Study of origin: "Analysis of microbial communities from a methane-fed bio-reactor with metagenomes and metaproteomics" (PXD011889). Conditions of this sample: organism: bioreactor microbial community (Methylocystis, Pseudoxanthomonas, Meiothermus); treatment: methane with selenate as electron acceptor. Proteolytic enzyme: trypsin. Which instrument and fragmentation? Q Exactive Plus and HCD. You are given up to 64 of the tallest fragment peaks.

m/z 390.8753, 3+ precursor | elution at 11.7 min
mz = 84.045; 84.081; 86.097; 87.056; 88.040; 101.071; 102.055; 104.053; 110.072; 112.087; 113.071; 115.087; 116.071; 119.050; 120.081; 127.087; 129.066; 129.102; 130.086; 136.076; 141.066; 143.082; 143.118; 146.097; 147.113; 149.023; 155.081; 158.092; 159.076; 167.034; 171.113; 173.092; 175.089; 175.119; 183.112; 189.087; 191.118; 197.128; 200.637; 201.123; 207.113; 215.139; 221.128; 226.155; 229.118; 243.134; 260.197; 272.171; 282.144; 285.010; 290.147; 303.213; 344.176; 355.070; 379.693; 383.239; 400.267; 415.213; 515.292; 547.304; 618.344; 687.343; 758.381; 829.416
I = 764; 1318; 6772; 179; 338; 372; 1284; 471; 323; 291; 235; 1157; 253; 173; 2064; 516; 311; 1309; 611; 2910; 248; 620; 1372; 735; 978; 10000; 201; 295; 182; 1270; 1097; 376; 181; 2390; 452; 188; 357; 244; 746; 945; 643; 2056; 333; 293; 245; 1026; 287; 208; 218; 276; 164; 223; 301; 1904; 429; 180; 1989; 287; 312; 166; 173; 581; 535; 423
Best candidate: LEVAAGDDPKR (confidence 99%)
Modifications: none
Explained intensity: 39%
Cleavages seen: 8 of 10
Source protein: DNA-directed RNA polymerase subunit alpha (rpoA, A0ABX6EL25)
Protein positions: 16-26
Peak labels: 86.097 [immonium L/I], 175.119 [y1], 215.139 [a2], 400.267 [y3], 84.081 [immonium K-NH3], 102.055 [immonium E], 243.134 [b2], 84.045 [immonium E-H2O], 200.637 [y3(2+)], 687.343 [y6], 758.381 [y7], 379.693 [y7(2+)], 829.416 [y8], 88.040 [immonium D], 515.292 [y4], 344.176 [y6(2+)], 158.092 [y1-NH3], 112.087 [immonium R-NH3], 415.213 [y8(2+)], 303.213 [y2], 383.239 [y3-NH3]